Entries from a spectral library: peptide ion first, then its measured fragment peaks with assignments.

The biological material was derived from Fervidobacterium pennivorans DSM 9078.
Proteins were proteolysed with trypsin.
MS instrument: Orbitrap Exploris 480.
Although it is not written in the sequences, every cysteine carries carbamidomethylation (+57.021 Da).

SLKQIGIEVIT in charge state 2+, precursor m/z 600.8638
120.0651 189 [y(1)]
120.0807 571
125.1073 81
129.1021 999
130.0860 127
136.0755 539
142.1223 245
143.1178 105
147.1127 260
152.1068 126
169.1337 131
171.1129 141
173.1281 315 [a(2)]
175.1189 96
177.1018 91
185.1642 179
187.1436 531
199.1072 621
201.1230 261 [b(2)]
213.1597 148
215.1386 457 [y(2)-H2O]
218.1498 188
226.5414 445
226.5728 187
227.1023 892
229.1183 169
233.1492 444 [y(2)]
249.1599 202
300.1548 92 [int(GIE)]
326.1712 433
330.1647 98
331.2336 122
342.2020 74 [int(IEV)]
356.7389 82
399.2236 131 [int(GIEV)]
421.2601 74
435.2577 143 [b(8)++]
439.2545 143
457.2759 181 [b(4)]
460.2748 81
493.2818 944
540.3503 90
547.3071 346
570.3609 190 [b(5)]
627.3818 280 [b(6)]
637.3220 108
655.3381 152
660.3912 430
669.3932 305
740.4630 332 [b(7)]
756.4243 113
759.4587 880
768.4556 264
769.4683 76
773.4285 89
851.4902 136 [b(8)-H2O]
855.4909 113
869.5093 737 [b(8)]
888.5029 627
891.4080 177
892.4245 95
951.5568 118 [b(9)-NH3]
968.5775 372 [b(9)]
985.5542 594
Posterior probability: 0.99

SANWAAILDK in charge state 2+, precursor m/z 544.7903
120.0808 211
129.1020 225 [y(1)-H2O]
130.0655 89
130.0861 95 [y(1)-NH3]
131.0812 560 [a(2)]
136.0755 101
143.1175 32
147.1126 184 [y(1)]
157.0973 48
157.1327 37
159.0762 301 [b(2)]
159.0918 112 [immonium W]
171.1488 80
173.1287 57
175.1187 41
183.1489 73
185.0921 50
185.1290 37
185.1643 49
186.0876 33
197.1278 34
201.1234 62
211.1436 67
213.1606 29
226.1184 47
226.5528 381
229.1189 76
230.0767 32
237.0887 80
244.1293 39 [y(2)-H2O]
256.1079 32
256.1660 87 [int(AAI)]
258.1217 33
262.1396 232 [y(2)]
267.1095 31
273.1371 136
279.1336 990
280.1367 999
284.1011 30
301.1292 87
329.1597 65 [int(WAA)]
342.2023 33 [int(ILD)]
355.1399 32
369.2516 35 [int(AAIL)]
372.1656 52 [int(ANW)]
375.2217 230 [y(3)]
400.2227 27 [y(7)-NH3++]
413.2238 34
414.2504 37
426.1767 61
431.2021 27 [a(4)]
443.2025 88 [int(ANWA)]
459.1974 26 [b(4)]
488.3045 103 [y(4)]
513.2044 26 [b(5)-NH3]
536.2784 76 [parent-NH3++]
541.3402 27
556.2824 36
559.3445 197 [y(5)]
630.3812 397 [y(6)]
656.3486 35
816.4581 198 [y(7)]
913.4882 63
930.5005 126 [y(8)]
Posterior probability: 0.99

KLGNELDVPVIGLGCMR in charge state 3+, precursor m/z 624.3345
120.0806 999
129.1021 740
136.0752 757
143.1177 227
147.1128 213
169.1338 115
171.1127 211
175.1186 376 [y(1)]
183.1490 751
197.1282 210
201.1229 137
202.0820 117
211.1438 267
215.1396 112
226.1186 123
226.1550 112
226.5346 698
226.5671 886
229.1545 682
242.1497 230
244.1655 320
258.1084 284
261.1255 127
315.1284 410
321.1559 390
339.2025 279
349.1504 171
368.1916 194
369.1778 293
378.1750 233
386.2043 274
388.1589 431
396.1806 413
397.1729 269
406.1707 474
414.1994 499
474.2328 115
482.2617 259
491.2612 749
493.2446 142 [y(9)-NH3++]
499.2356 152
501.2454 257
511.2424 123
519.2589 460
523.2114 337 [y(4)]
525.2678 268 [b(5)-NH3]
583.2717 156
583.7844 164
596.3396 240
606.3038 120
632.8134 161
636.2963 123 [y(5)]
693.3173 538 [y(6)]
696.8519 172
697.8446 175
761.3635 274
770.4012 197 [b(7)]
796.8823 294
797.3867 361
806.4041 396 [y(7)]
846.9115 164
869.4608 418 [b(8)]
905.4667 119 [y(8)]
1065.5887 124 [b(10)]
Posterior probability: 0.99